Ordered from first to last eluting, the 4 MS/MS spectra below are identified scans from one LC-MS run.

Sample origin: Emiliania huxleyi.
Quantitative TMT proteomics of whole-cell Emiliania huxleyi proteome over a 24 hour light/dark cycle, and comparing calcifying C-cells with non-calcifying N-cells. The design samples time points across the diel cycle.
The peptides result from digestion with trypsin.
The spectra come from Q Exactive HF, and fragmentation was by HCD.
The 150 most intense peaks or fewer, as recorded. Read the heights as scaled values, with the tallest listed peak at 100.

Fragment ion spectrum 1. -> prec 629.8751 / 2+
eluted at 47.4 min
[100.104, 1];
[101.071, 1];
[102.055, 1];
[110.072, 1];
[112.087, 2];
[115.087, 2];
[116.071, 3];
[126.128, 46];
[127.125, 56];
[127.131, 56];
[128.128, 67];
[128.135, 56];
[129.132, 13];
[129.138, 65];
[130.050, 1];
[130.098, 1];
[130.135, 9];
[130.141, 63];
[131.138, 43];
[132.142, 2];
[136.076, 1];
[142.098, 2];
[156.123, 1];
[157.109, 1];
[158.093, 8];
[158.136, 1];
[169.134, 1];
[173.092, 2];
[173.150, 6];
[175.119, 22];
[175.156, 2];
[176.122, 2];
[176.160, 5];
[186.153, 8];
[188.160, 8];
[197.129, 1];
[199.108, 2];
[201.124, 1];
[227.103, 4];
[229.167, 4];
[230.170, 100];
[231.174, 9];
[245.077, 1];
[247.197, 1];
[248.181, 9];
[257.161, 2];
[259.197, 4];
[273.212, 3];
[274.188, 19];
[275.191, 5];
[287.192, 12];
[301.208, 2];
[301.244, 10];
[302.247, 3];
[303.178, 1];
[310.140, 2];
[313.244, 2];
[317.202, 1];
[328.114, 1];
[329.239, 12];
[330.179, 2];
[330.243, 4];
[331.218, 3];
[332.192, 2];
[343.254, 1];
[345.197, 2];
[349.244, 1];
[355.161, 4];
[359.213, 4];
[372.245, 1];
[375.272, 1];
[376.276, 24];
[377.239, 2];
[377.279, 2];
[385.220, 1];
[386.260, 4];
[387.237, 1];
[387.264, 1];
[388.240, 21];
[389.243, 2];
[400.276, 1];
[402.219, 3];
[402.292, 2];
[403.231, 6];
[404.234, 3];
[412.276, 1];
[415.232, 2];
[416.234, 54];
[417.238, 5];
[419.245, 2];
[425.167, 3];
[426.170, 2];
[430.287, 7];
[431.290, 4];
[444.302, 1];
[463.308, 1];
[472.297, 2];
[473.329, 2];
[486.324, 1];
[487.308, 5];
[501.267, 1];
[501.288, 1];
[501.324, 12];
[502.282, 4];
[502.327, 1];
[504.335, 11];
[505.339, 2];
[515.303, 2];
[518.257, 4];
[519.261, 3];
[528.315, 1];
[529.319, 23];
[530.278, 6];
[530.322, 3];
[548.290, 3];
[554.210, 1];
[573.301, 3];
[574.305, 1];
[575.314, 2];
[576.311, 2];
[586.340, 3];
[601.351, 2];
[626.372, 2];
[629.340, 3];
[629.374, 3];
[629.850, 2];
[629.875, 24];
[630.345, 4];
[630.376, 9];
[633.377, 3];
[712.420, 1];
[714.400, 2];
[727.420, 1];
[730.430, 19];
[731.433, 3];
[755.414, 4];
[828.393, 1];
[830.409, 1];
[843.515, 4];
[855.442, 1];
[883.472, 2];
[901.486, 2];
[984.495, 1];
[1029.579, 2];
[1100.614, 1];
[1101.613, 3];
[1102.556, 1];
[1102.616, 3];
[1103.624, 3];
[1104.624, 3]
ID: (tmt)-GELPEQK(tmt)
Estimated probability: 99%
Also possible: none found
Assignments:
376.276	y1
504.335	y2
633.377	y3
730.430	y4
843.515	y5
287.192	b1
416.234	b2
529.319	b3
626.372	b4
755.414	b5
883.472	b6
486.324	y2-H2O
487.308	y2-NH3
712.420	y4-H2O
259.197	a1
388.240	a2
501.324	a3
727.420	a5
629.875	precursor++
355.161	int. PEQ
101.071	immonium Q
102.055	immonium E
230.170	whole tag
126.128	reporter
127.125	reporter
127.131	reporter
128.128	reporter
128.135	reporter
129.132	reporter
129.138	reporter
130.135	reporter
130.141	reporter
131.138	reporter
132.142	reporter 13C
231.174	whole tag 13C
377.279	y1 13C
389.243	a2 13C
417.238	b2 13C
502.327	a3 13C
505.339	y2 13C
530.322	b3 13C
630.376	precursor++ 13C
731.433	y4 13C

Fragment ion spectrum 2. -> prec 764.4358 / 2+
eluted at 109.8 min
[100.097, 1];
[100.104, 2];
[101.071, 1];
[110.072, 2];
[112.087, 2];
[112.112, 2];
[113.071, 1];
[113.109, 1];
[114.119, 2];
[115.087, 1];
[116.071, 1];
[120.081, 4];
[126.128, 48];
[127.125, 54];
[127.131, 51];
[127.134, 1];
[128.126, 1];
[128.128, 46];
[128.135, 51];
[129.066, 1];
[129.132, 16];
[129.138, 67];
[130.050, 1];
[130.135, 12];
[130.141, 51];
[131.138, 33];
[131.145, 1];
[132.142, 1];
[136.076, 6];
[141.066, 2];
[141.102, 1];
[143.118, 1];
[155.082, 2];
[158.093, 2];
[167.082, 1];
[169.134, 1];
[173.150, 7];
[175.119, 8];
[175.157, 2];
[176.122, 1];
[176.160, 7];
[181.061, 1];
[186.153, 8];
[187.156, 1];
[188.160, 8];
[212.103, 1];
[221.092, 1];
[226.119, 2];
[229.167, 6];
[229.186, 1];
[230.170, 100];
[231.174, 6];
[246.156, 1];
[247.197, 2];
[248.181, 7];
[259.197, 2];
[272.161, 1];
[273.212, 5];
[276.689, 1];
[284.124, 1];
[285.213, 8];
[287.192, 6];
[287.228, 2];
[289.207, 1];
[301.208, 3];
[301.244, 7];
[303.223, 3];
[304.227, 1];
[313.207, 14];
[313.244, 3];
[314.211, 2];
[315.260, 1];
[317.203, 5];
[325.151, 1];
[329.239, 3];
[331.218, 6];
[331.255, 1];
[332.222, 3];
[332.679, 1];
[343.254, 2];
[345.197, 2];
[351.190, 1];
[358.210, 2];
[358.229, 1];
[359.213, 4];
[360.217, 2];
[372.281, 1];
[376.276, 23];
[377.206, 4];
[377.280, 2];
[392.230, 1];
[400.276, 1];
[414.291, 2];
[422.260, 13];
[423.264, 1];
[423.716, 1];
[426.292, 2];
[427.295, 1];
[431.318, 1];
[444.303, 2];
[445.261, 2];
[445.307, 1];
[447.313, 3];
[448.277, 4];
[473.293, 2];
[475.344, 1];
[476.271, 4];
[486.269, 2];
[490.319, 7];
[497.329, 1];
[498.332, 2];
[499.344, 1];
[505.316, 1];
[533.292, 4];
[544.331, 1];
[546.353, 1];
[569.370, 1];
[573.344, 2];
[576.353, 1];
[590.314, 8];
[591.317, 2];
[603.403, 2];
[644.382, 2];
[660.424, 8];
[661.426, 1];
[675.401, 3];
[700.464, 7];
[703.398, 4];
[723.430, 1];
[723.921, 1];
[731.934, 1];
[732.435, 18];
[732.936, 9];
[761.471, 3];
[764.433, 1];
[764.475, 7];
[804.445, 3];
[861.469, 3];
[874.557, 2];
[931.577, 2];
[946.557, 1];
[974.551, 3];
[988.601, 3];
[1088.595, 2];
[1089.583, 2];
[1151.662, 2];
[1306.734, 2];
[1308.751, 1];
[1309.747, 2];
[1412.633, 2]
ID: (tmt)-M(ox)YGGLTGLNK(tmt)
Estimated probability: 99%
Also possible: none found
Assignments:
376.276	y1
490.319	y2
603.403	y3
660.424	y4
761.471	y5
874.557	y6
931.577	y7
988.601	y8
1151.662	y9
377.206	b1
473.293	y2-NH3
476.271	b2-CH4SO
533.292	b3-CH4SO
590.314	b4-CH4SO
703.398	b5-CH4SO
804.445	b6-CH4SO
861.469	b7-CH4SO
974.551	b8-CH4SO
1088.595	b9-CH4SO
732.435	precursor-CH4SO++
764.433	precursor++
136.076	immonium Y
230.170	whole tag
126.128	reporter
127.125	reporter
127.131	reporter
127.134	reporter
128.126	reporter
128.128	reporter
128.135	reporter
129.132	reporter
129.138	reporter
130.135	reporter
130.141	reporter
131.138	reporter
131.145	reporter
132.142	reporter 13C
231.174	whole tag 13C
377.280	y1 13C
591.317	b4-CH4SO 13C
661.426	y4 13C
732.936	precursor-CH4SO++ 13C

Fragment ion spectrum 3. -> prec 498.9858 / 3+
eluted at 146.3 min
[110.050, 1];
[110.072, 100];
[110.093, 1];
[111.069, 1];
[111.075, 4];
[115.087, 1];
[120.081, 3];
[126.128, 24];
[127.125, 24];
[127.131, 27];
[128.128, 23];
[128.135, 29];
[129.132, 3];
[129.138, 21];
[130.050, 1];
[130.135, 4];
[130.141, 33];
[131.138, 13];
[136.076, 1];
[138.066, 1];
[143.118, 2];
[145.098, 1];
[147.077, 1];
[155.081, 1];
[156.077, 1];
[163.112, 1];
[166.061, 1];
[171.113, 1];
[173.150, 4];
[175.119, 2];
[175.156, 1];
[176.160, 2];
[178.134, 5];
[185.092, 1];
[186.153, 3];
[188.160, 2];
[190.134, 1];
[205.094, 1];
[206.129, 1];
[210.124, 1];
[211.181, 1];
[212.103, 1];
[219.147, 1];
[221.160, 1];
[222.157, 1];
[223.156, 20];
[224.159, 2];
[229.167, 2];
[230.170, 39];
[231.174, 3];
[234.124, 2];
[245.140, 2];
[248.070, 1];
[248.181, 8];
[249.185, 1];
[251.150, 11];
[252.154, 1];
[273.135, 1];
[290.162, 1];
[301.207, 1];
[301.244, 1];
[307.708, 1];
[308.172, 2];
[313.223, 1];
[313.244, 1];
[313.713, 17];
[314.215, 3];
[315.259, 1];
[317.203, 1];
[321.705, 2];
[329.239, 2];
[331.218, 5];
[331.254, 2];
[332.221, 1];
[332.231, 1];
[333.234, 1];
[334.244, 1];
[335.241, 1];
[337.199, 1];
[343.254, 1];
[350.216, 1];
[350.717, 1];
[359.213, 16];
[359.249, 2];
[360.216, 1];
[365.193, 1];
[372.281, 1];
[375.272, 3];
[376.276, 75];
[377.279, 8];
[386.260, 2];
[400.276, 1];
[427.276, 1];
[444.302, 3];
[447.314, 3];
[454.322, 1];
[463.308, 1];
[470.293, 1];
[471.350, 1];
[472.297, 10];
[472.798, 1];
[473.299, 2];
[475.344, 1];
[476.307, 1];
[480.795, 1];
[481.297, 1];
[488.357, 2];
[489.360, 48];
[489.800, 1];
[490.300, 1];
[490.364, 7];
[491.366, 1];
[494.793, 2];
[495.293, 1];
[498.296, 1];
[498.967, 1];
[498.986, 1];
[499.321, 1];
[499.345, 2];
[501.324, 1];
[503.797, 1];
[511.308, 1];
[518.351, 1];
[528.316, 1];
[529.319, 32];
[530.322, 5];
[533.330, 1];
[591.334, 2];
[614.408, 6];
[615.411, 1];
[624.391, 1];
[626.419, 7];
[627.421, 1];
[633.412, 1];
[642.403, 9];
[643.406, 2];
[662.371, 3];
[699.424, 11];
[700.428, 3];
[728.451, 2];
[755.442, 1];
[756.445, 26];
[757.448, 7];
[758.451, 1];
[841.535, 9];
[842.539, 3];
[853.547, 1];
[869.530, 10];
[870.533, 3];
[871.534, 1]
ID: (tmt)-ELGIGGLHIK(tmt)
Estimated probability: 99%
Also possible: none found
Assignments:
376.276	y1
489.360	y2
626.419	y3
313.713	y3++
853.547	y6
427.276	y6++
359.213	b1
472.297	b2
529.319	b3
642.403	b4
699.424	b5
756.445	b6
869.530	b7
503.797	b8++
359.249	y1-NH3
471.350	y2-H2O
511.308	b3-H2O
624.391	b4-H2O
494.793	b8-H2O++
331.218	a1
444.302	a2
501.324	a3
614.408	a4
728.451	a6
841.535	a7
498.986	precursor+++
143.118	int. LG-CO
171.113	int. LG
223.156	int. LH-CO
251.150	int. LH
308.172	int. GLH
365.193	int. GGLH
110.072	immonium H
230.170	whole tag
126.128	reporter
127.125	reporter
127.131	reporter
128.128	reporter
128.135	reporter
129.132	reporter
129.138	reporter
130.135	reporter
130.141	reporter
131.138	reporter
111.075	immonium H 13C
224.159	int. LH-CO 13C
231.174	whole tag 13C
252.154	int. LH 13C
314.215	y3++ 13C
332.221	a1 13C
360.216	b1 13C
377.279	y1 13C
473.299	b2 13C
490.364	y2 13C
491.366	y2 13C2
495.293	b8-H2O++ 13C
499.321	precursor+++ 13C
530.322	b3 13C
615.411	a4 13C
627.421	y3 13C
643.406	b4 13C
700.428	b5 13C
757.448	b6 13C
758.451	b6 13C2
842.539	a7 13C
870.533	b7 13C
871.534	b7 13C2

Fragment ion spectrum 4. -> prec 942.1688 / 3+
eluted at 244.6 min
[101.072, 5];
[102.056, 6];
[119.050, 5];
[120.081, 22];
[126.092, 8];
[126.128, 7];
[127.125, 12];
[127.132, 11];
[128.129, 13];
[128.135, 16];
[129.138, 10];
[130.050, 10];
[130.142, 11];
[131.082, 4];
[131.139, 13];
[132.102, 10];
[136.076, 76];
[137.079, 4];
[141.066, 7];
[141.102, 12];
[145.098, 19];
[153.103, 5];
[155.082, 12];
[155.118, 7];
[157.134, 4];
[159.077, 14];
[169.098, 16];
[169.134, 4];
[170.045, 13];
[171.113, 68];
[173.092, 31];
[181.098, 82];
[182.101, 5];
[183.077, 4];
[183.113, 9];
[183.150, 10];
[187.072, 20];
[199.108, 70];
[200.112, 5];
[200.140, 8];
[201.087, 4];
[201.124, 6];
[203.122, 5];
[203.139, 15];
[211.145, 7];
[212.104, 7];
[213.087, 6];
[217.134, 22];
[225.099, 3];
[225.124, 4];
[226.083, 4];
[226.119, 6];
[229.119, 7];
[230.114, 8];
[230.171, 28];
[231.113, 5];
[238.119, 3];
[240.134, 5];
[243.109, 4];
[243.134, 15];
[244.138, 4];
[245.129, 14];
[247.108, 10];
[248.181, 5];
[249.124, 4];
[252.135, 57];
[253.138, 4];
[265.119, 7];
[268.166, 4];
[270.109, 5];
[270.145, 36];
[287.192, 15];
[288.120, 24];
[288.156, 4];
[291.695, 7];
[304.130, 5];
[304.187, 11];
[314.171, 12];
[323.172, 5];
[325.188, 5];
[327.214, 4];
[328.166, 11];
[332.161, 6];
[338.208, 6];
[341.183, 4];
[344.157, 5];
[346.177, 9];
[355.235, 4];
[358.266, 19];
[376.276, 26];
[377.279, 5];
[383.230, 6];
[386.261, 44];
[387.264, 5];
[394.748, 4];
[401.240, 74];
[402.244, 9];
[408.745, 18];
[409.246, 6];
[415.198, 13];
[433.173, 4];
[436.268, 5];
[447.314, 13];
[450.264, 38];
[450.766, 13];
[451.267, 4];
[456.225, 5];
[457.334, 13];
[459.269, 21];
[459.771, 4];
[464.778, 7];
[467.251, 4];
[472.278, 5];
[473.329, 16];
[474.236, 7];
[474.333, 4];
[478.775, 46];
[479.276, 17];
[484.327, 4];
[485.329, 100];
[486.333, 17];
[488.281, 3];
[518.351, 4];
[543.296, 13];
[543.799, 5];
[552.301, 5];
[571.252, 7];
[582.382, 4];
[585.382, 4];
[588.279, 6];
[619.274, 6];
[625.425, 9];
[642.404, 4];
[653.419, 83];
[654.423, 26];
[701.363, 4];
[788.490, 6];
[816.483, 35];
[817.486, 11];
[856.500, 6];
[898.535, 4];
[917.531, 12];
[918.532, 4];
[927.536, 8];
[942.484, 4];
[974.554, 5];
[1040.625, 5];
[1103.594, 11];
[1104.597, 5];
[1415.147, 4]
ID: (tmt)-GVVPAYTGEVMAPFTQNIFTAPTAL
Estimated probability: 99%
Also possible: none found
Assignments:
132.102	y1
203.139	y2
304.187	y3
401.240	y4
472.278	y5
287.192	b1
386.261	b2
485.329	b3
582.382	b4
653.419	b5
816.483	b6
917.531	b7
974.554	b8
1103.594	b9
383.230	y4-H2O
358.266	a2
457.334	a3
625.425	a5
788.490	a6
252.135	int. TAP-H2O
268.166	int. VPA
270.109	int. TGE-H2O
270.145	int. TAP
288.120	int. TGE
328.166	int. PFT-H2O
332.161	int. PAY
341.183	int. APTA
344.157	int. TQN
346.177	int. PFT
474.236	int. PFTQ
588.279	int. PFTQN
619.274	int. PAYTGE
701.363	int. PFTQNI
101.072	immonium Q
102.056	immonium E
120.081	immonium F
136.076	immonium Y
230.171	whole tag
126.128	reporter
127.125	reporter
127.132	reporter
128.129	reporter
128.135	reporter
129.138	reporter
130.142	reporter
131.139	reporter
137.079	immonium Y 13C
253.138	int. TAP-H2O 13C
387.264	b2 13C
402.244	y4 13C
486.333	b3 13C
654.423	b5 13C
817.486	b6 13C
918.532	b7 13C
1104.597	b9 13C